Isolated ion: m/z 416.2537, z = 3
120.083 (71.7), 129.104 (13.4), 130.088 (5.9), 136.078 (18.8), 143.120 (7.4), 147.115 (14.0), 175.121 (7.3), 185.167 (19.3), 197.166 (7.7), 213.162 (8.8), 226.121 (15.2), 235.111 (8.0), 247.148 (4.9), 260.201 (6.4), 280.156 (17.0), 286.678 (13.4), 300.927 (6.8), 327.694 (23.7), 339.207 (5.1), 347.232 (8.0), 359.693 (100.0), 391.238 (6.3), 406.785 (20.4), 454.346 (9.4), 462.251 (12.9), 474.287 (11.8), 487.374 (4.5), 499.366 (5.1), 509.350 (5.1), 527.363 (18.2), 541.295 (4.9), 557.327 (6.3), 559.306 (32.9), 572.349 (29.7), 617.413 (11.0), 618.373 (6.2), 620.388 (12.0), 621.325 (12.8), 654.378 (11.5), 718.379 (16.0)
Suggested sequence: KIVLYAPTWR
Probability: 80%
Lower-ranked matches: KLVLYAPTWR - 20%
Labelled peaks (first sequence):
120.083 (71.7) "?", 129.104 (13.4) "?", 130.088 (5.9) "?", 136.078 (18.8) "immonium Y", 143.120 (7.4) "?", 147.115 (14.0) "?", 175.121 (7.3) "y1", 185.167 (19.3) "?", 197.166 (7.7) "?", 213.162 (8.8) "?", 226.121 (15.2) "?", 235.111 (8.0) "?", 247.148 (4.9) "?", 260.201 (6.4) "?", 280.156 (17.0) "y4++", 286.678 (13.4) "?", 300.927 (6.8) "?", 327.694 (23.7) "?", 339.207 (5.1) "?", 347.232 (8.0) "?", 359.693 (100.0) "?", 391.238 (6.3) "?", 406.785 (20.4) "?", 454.346 (9.4) "b4", 462.251 (12.9) "y3", 474.287 (11.8) "?", 487.374 (4.5) "?", 499.366 (5.1) "?", 509.350 (5.1) "?", 527.363 (18.2) "?", 541.295 (4.9) "y4-H2O", 557.327 (6.3) "?", 559.306 (32.9) "y4", 572.349 (29.7) "?", 617.413 (11.0) "b5", 618.373 (6.2) "?", 620.388 (12.0) "?", 621.325 (12.8) "?", 654.378 (11.5) "?", 718.379 (16.0) "?"

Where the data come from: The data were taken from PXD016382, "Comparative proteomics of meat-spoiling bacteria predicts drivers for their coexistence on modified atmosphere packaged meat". The sample: material: bacterial cells; medium: meat simulation medium; time: exponential growth phase. Digestion protease: trypsin. Tandem mass spectra were obtained on Q Exactive HF-X by means of HCD fragmentation.